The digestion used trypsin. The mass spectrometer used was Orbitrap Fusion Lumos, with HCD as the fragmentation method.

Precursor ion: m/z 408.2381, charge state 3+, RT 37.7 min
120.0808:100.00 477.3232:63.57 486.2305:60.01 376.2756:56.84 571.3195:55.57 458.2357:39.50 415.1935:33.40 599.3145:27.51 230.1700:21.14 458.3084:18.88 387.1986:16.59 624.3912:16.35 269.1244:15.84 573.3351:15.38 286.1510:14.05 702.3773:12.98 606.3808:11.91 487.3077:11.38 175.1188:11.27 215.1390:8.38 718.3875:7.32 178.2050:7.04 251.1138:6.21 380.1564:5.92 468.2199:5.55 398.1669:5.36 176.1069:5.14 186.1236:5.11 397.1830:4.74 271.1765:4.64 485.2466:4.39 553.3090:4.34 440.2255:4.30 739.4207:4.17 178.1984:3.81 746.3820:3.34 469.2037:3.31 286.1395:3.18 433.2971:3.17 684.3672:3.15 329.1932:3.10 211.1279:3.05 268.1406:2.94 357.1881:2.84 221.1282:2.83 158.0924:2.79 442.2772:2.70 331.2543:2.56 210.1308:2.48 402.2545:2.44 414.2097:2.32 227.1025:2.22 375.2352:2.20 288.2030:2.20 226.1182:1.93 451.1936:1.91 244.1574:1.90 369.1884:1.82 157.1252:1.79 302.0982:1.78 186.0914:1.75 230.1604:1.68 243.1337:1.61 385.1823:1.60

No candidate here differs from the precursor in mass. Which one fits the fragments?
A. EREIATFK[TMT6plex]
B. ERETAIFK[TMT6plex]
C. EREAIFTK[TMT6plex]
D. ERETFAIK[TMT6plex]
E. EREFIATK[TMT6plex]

Answer: C
Matching the b and y ions to the spectrum gives 5 for A, 3 for B, 8 for C, 3 for D and 5 for E.

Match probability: 99%
What each peak is:
- 120.08: imm(F)
- 230.16: y2-H2O++
- 230.17: cleaved tag
- 268.14: b2-H2O+
- 269.12: b2-NH3+
- 286.15: b2+
- 357.19: int. REA
- 376.28: y1+
- 387.20: a3+
- 397.18: b3-H2O+
- 398.17: b3-NH3+
- 415.19: b3+
- 458.24: a4+
- 468.22: b4-H2O+
- 469.20: b4-NH3+
- 477.32: y2+
- 486.23: b4+
- 571.32: a5+
- 599.31: b5+
- 606.38: y3-H2O+
- 624.39: y3+
- 718.39: a6+
- 746.38: b6+